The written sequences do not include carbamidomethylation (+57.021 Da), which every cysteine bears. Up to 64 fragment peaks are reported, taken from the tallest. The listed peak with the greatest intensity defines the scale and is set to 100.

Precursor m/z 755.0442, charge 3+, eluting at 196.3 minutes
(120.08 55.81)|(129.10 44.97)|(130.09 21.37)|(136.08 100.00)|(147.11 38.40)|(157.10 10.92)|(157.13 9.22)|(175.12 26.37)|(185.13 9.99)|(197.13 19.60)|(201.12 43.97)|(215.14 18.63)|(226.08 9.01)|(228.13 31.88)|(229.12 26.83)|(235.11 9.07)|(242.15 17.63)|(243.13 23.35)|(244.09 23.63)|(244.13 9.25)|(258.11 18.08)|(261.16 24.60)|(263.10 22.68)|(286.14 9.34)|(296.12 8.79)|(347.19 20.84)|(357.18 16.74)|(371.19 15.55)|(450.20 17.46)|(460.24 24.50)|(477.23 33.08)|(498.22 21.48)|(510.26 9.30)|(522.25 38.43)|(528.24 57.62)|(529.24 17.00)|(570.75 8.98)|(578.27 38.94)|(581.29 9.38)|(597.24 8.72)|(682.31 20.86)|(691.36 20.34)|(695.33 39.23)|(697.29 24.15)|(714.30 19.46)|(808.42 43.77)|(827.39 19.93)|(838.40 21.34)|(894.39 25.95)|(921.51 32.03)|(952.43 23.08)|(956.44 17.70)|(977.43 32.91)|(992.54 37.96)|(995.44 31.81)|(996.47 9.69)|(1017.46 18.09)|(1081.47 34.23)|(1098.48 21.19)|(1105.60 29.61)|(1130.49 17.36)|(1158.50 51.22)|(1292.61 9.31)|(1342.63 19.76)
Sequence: [Acetyl]-DAGIEPGPDTYLALLNAYAEK
Conf.: probable
PTMs: acetylation on the N-terminus
Formula: C102H155N23O35
Matched intensity: 43%
From protein: Leucine-rich PPR motif-containing protein, mitochondrial (LRPPRC, P42704)
Organism: Homo sapiens
Precursor neutral mass: 2262.111 Da
Order not shown by the fragments: D1-E5, P6-G7, P8-D9, A19-E20
Assignments:
  147.11 y(1) +K
  347.19 y(3) +AE
  510.26 y(4) +Y
  581.29 y(5) +A
  695.33 y(6) +N
  808.42 y(7) +L
  921.51 y(8) +L
  992.54 y(9) +A
  528.24 b(5)
  682.31 b(7) +PG
  894.39 b(9) +PD
  995.44 b(10) +T
  1158.50 b(11) +Y
  1342.63 b(13) +LA
  129.10 y(1)-H2O
  130.09 y(1)-NH3
  977.43 b(10)-H2O
  258.11 a(3)
  242.15 internal-AGI
  371.19 internal-AGIE
  136.08 Imm-Y

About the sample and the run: Sample source (organism): Homo sapiens. HEK293 protein digest; peptides focused on 7 cm IPG strips (pH 3-10 linear or other gradients), strips cut into pieces, peptides eluted and analysed by LC-MS/MS on a Q Exactive. Conditions of this sample: run type: fraction series; strain: HEK293; material: cells; dose: 250 µg peptide; fraction: 01. Proteolysis was carried out with trypsin. Fragment ions were generated by HCD.